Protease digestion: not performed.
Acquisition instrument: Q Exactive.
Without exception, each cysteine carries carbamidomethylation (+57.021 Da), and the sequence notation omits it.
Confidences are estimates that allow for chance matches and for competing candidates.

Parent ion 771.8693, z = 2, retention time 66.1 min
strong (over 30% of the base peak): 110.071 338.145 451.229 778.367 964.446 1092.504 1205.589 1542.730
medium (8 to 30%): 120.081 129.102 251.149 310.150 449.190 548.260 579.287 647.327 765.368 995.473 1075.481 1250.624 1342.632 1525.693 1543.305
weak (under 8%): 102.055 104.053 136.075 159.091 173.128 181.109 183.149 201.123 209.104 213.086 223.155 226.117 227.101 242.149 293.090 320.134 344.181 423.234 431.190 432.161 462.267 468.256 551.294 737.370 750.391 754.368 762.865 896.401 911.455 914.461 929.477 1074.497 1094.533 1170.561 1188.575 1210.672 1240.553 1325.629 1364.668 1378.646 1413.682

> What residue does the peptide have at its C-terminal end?
C = cysteine.

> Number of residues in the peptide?
Its length is 12 residues.

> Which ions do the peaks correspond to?
102.055 a1 | 104.053 immonium M | 110.071 immonium H | 159.091 immonium W | 181.109 int. AH-28 | 209.104 int. AH | 223.155 int. HL-28 | 242.149 int. LQ | 251.149 int. HL | 293.090 y2 | 310.150 a3 | 320.134 b3-18 | 338.145 b3 | 423.234 a4 | 432.161 y3-17 | 449.190 y3 | 451.229 b4 | 548.260 y4 | 551.294 a5 | 579.287 b5 | 647.327 y5 | 737.370 a6 | 762.865 precursor-18^2 | 765.368 b6 | 778.367 y6 | 896.401 b7 | 964.446 y7 | 995.473 b8 | 1075.481 y8-17 | 1092.504 y8 | 1094.533 b9 | 1205.589 y9 | 1325.629 y10-17 | 1413.682 y11 | 1542.730 precursor

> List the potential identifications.
* (+42.01)-SAHLQWMVVRNC, probability 99%

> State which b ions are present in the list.
b3, b4, b5, b6, b7, b8 and b9.

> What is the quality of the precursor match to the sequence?
Compared with the calculated m/z (771.8688), the error amounts to +0.6 ppm.

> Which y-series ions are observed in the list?
y2, y3, y4, y5, y6, y7, y8, y9 and y11.

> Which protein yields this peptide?
Large ribosomal subunit protein eL28 (Rpl28, P41105), residues 2 to 13.